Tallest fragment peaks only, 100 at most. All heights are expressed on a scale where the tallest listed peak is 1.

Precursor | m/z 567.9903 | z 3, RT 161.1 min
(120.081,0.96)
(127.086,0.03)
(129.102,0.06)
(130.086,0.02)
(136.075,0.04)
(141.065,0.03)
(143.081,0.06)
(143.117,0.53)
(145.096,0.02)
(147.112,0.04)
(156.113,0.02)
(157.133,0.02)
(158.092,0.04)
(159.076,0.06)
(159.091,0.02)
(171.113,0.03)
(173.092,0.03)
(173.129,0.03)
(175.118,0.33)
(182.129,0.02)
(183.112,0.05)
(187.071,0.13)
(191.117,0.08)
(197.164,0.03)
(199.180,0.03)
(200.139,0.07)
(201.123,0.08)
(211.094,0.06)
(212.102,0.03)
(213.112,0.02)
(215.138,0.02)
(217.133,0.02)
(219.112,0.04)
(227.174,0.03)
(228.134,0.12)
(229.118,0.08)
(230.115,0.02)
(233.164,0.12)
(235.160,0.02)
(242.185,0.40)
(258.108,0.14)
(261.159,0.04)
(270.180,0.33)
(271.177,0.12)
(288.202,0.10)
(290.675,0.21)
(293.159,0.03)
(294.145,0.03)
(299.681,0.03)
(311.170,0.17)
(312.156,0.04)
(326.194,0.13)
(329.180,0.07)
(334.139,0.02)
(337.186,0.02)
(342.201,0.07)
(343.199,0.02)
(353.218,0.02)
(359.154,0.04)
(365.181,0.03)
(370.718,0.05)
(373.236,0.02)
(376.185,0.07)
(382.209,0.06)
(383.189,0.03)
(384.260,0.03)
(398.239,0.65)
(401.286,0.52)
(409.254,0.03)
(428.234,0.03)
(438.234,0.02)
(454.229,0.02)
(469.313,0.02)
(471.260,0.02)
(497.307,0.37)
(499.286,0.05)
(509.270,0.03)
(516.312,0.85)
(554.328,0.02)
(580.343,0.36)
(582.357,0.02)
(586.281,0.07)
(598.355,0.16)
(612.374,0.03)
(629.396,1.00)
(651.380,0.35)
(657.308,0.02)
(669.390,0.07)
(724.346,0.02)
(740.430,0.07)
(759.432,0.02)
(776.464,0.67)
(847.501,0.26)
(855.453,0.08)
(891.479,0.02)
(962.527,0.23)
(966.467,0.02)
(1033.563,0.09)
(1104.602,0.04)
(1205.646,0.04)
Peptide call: (+57.02)-IVQVTAADAFLDLIR
Match confidence: 0.90
PTMs: carbamidomethylation on the N-terminus
Matched intensity: 87%
Protein match: Excitatory amino acid transporter 1 (Slc1a3, P56564)
Protein positions: 161-175
Neutral mass: 1700.949 Da
Fragment assignments: y5 = 629.396 | Imm-F = 120.081 | y4 = 516.312 | y6 = 776.464 | b3 = 398.239 | a1 = 143.117 | y3 = 401.286 | a2 = 242.185 | b4 = 497.307 | b5-H2O = 580.343 | b6-H2O = 651.380 | b2 = 270.180 | y1 = 175.118 | y7 = 847.501 | y8 = 962.527 | int. QVT-H2O = 311.170 | b5 = 598.355 | int. AAD = 258.108 | int. AD = 187.071 | int. FL-CO = 233.164 | y2-NH3 = 271.177 | int. VQ = 228.134 | y2 = 288.202 | y9 = 1033.563 | int. AF-CO = 191.117 | int. VT = 201.123 | b8 = 855.453 | int. LD = 229.118 | int. LDL = 342.201 | b6 = 669.390 | int. FLD = 376.185 | int. QVT = 329.180 | int. VQ-CO = 200.139 | b7 = 740.430 | int. AA = 143.081 | int. AD-CO = 159.076 | int. VT-H2O = 183.112 | y4-NH3 = 499.286 | int. TAAD = 359.154 | int. FL = 261.159 | y10 = 1104.602 | y1-NH3 = 158.092 | y11 = 1205.646 | int. AF = 219.112 | int. LI-CO = 199.180 | y3-NH3 = 384.260 | int. VT-CO = 173.129 | b1 = 171.113 | int. TA = 173.092 | y5-NH3 = 612.374 | int. LI = 227.174 | int. TA-CO = 145.096 | int. VTAA = 343.199 | a4 = 469.313 | int. DAF = 334.139 | y6-NH3 = 759.432

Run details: The origin of the sample is Mus musculus. Experimental condition: genotype: wild type. The protease used was trypsin. Measured on Q Exactive Plus (HCD).